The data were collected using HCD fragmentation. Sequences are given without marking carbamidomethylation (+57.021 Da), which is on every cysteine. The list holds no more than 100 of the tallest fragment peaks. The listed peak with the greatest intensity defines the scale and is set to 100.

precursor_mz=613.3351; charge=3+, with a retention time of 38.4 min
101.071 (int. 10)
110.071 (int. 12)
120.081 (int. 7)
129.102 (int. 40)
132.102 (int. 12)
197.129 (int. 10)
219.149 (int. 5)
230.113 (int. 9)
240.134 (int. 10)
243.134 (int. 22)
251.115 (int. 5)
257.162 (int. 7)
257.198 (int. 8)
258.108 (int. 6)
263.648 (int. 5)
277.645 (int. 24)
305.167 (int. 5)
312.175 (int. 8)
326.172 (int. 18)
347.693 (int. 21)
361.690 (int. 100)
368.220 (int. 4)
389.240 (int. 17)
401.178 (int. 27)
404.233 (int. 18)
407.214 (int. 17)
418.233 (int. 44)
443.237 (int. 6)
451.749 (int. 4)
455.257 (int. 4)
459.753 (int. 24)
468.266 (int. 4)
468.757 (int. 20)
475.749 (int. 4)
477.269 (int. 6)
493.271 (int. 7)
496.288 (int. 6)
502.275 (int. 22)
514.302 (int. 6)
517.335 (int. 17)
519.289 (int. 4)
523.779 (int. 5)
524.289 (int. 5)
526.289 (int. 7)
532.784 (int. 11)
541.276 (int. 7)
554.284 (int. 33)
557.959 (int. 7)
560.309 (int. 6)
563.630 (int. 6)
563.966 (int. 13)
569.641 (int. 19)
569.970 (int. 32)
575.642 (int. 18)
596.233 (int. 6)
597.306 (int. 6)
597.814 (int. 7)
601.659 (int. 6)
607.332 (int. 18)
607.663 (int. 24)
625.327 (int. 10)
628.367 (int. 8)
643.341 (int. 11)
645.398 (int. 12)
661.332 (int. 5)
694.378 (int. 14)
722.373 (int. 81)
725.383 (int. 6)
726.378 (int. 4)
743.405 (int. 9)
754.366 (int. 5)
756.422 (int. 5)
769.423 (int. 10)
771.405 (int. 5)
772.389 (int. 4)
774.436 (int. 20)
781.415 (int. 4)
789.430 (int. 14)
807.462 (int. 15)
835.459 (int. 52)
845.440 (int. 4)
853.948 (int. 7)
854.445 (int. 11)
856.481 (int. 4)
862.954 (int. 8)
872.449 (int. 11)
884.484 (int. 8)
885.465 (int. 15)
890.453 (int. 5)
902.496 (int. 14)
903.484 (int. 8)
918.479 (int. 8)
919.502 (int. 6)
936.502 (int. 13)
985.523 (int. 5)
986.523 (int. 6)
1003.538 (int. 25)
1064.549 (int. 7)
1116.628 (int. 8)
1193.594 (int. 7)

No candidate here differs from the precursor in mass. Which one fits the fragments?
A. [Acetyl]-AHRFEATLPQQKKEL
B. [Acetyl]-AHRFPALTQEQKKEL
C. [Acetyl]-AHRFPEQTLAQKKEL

Which one? B, [Acetyl]-AHRFPALTQEQKKEL. Counting the matched b and y ions gives 15 for A, 28 for B and 15 for C.

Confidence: 99%
Fragment ions:
y1: 132.102
y3: 389.240
y4: 517.335
y5: 645.398
y6: 774.436
y7: 902.496
y7^2+: 451.749
y8: 1003.538
y8^2+: 502.275
y9: 1116.628
b2: 251.115
b3: 407.214
b4: 554.284
b4^2+: 277.645
b5^2+: 326.172
b6: 722.373
b6^2+: 361.690
b7: 835.459
b7^2+: 418.233
b8: 936.502
b8^2+: 468.757
b9^2+: 532.784
b10: 1193.594
b10^2+: 597.306
b11^2+: 661.332
b12^2+: 725.383
b13^2+: 789.430
b14^2+: 853.948
y2-H2O: 243.134
y5-NH3: 628.367
y6-H2O: 756.422
y7-H2O: 884.484
y7-NH3: 885.465
y7-NH3^2+: 443.237
y8-H2O: 985.523
y8-NH3: 986.523
y8-H2O^2+: 493.271
b8-H2O^2+: 459.753
b9-H2O^2+: 523.779
b14-NH3^2+: 845.440
a4: 526.289
a6: 694.378
a7: 807.462
parent-H2O^3+: 607.332
parent-NH3^3+: 607.663
parent^2+: 919.502
internal-TQ: 230.113
internal-QK: 257.162
internal-KK: 257.198
internal-QE: 258.108
internal-EQKK: 514.302
immonium Q: 101.071
immonium H: 110.071
immonium F: 120.081
b14^2+ 13C: 854.445